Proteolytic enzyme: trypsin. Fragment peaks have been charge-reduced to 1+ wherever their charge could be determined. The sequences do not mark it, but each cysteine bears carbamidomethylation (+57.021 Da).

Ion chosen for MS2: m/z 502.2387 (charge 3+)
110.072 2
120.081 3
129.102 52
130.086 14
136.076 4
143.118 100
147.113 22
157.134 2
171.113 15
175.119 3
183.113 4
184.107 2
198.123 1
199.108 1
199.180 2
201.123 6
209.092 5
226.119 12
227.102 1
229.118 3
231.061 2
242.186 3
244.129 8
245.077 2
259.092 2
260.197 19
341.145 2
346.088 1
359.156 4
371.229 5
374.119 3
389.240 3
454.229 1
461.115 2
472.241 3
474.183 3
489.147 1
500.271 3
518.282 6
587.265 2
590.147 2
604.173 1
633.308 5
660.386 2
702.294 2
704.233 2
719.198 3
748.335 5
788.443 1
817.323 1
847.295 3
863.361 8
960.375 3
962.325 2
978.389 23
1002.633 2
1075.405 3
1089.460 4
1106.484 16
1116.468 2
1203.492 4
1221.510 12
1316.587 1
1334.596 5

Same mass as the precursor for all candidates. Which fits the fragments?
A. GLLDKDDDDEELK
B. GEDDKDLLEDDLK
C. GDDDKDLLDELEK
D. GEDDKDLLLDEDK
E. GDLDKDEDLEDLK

The answer is A, GLLDKDDDDEELK. How many b and y ions match? 13 for A, 2 for B, 5 for C, 1 for D and 2 for E.

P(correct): 0.99
Fragment matches:
143.118 a2
129.102 y1-H2O
978.389 y8
147.113 y1
260.197 y2
1106.484 y9
171.113 b2
130.086 y1-NH3
1221.510 y10
863.361 y7
244.129 int(DK)
518.282 y4
201.123 int(LD-CO)
1334.596 y11
633.308 y5
748.335 y6
371.229 y3-H2O
1203.492 y10-H2O
359.156 int(DKD)
1089.460 y9-NH3
960.375 y8-H2O
389.240 y3
229.118 int(LD)
474.183 int(DKDD)
374.119 int(DEE)
472.241 int(LDKD)
500.271 y4-H2O
242.186 y2-H2O
245.077 int(DE)
259.092 int(EE)
231.061 int(DD)
461.115 int(DDDD)
1116.468 b10
489.147 int(DDEE)
1316.587 y11-H2O
346.088 int(DDD)